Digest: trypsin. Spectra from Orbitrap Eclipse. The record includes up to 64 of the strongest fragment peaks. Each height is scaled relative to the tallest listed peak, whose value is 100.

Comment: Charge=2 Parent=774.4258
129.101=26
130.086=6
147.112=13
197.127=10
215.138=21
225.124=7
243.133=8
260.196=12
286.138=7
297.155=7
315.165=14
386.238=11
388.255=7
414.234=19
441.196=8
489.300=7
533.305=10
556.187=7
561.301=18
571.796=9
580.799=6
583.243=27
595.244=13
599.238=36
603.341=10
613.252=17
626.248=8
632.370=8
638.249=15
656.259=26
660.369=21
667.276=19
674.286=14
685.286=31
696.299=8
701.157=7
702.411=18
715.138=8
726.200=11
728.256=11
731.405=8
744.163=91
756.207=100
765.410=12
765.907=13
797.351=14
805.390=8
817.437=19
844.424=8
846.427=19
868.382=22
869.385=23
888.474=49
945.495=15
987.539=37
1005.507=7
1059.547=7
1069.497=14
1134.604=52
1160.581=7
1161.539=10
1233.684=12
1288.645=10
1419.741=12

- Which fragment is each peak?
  {"147.11": "y1 +K", "260.20": "y2 +L", "388.26": "y3 +Q", "489.30": "y4 +T", "603.34": "y5 +N", "702.41": "y6 +V", "817.44": "y7 +D", "888.47": "y8 +A", "987.54": "y9 +V", "1134.60": "y10 +F", "1233.68": "y11 +V", "1419.74": "y13 +GE", "315.17": "b3 +KGE", "414.23": "b4 +V", "561.30": "b5 +F", "660.37": "b6 +V", "731.41": "b7 +A", "846.43": "b8 +D", "945.50": "b9 +V", "1059.55": "b10 +N", "1160.58": "b11 +T", "580.80": "b11²⁺", "1288.65": "b12 +Q", "129.10": "y1-H2O", "130.09": "y1-NH3", "297.16": "b3-H2O", "571.80": "b11-H2O²⁺", "386.24": "a4", "533.31": "a5", "632.37": "a6", "765.41": "precursor-H2O²⁺", "765.91": "precursor-NH3²⁺", "286.14": "internal GEV"}

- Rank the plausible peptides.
  - KGEVFVADVNTQLK (confidence 99%)